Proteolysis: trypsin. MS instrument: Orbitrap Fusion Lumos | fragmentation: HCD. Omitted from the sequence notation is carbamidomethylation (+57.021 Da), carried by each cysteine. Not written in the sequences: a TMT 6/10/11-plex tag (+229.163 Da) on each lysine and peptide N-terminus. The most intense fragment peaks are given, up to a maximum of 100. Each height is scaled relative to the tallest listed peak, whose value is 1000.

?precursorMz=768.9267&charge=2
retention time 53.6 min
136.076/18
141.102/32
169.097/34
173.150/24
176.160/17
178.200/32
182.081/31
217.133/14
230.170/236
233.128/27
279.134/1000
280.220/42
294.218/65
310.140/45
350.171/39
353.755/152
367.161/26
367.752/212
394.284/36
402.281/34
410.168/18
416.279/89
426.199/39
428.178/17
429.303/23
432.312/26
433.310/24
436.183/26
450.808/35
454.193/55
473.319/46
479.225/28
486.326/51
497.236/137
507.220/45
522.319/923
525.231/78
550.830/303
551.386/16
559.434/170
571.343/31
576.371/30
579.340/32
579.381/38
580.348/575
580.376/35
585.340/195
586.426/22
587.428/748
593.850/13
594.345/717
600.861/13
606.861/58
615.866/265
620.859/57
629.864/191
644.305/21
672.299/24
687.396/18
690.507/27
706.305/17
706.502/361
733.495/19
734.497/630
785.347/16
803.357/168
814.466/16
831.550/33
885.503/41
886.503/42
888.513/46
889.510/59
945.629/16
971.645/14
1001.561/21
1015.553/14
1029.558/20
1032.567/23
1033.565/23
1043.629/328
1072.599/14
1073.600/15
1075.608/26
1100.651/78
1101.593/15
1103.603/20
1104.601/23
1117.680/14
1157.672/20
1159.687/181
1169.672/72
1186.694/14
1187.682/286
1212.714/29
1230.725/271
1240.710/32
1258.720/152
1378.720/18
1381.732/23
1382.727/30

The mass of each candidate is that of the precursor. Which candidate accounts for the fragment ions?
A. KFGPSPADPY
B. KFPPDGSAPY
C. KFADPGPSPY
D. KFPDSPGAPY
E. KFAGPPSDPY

Answer: B
Matched ions (b and y): 7 for A, 16 for B, 7 for C, 12 for D and 7 for E.

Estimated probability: 99%
Fragment ions:
mz,ion
279.134,y2+
522.319,b5++
587.428,b1+
594.345,b7++
734.497,b2+
706.502,a2+
1043.629,b5+
550.830,b6++
1187.682,b7+
1230.725,a8+
230.170,cleaved tag
585.340,b7-H2O++
629.864,b8++
1159.687,a7+
559.434,a1+
803.357,y8+
1258.720,b8+
525.231,int. PPDGSA
1100.651,b6+
1169.672,b7-H2O+
620.859,b8-H2O++
454.193,int. PPDGS
310.140,int. PPD
350.171,y3+
169.097,int. AP
831.550,b3+
1240.710,b8-H2O+
141.102,int. AP-CO
182.081,y1+
367.161,int. PPDG
136.076,immonium Y
428.178,int. PDGSA
706.305,y7+
785.347,y8-H2O+